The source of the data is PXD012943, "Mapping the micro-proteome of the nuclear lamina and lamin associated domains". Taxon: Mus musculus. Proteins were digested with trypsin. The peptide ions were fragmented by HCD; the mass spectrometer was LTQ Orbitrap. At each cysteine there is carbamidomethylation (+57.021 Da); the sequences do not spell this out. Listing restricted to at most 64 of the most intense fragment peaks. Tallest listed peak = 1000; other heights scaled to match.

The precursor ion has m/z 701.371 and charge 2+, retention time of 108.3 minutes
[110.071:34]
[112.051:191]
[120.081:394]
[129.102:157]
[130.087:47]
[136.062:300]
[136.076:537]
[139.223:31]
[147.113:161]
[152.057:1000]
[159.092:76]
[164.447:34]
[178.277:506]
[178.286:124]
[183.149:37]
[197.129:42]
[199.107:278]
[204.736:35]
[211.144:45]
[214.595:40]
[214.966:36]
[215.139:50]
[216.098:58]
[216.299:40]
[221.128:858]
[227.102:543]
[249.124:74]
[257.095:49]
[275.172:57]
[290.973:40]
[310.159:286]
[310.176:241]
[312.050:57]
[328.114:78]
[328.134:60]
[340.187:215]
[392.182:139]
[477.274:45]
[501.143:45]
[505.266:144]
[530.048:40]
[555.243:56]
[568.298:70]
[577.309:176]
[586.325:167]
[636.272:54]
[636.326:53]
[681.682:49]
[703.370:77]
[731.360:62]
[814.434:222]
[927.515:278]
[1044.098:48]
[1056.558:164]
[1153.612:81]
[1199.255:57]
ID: TFPEIIDYLYK, 0.99
Theoretical neutral mass: 1400.7228 Da | Backbone bonds with an ion: 7 of 10 | Protein match: Transcription termination factor 1 (Ttf1, Q62187) | Residues: 792-802 | Neutral mass: 1400.727 Da | Order not fixed by the main ion series: T1-F2, I6-D7, Y8-L9
Marked peaks: 147.113 y1, 310.176 y2, 586.325 y4, 814.434 y6, 927.515 y7, 1056.558 y8, 1153.612 y9, 577.309 y9++, 249.124 b2, 129.102 y1-H2O, 130.087 y1-NH3, 221.128 a2, 340.187 int(PEI), 392.182 int(IDY), 505.266 int(IIDY), 555.243 int(DYLY), 568.298 int(PEIID), 731.360 int(PEIIDY), 120.081 immonium F, 136.076 immonium Y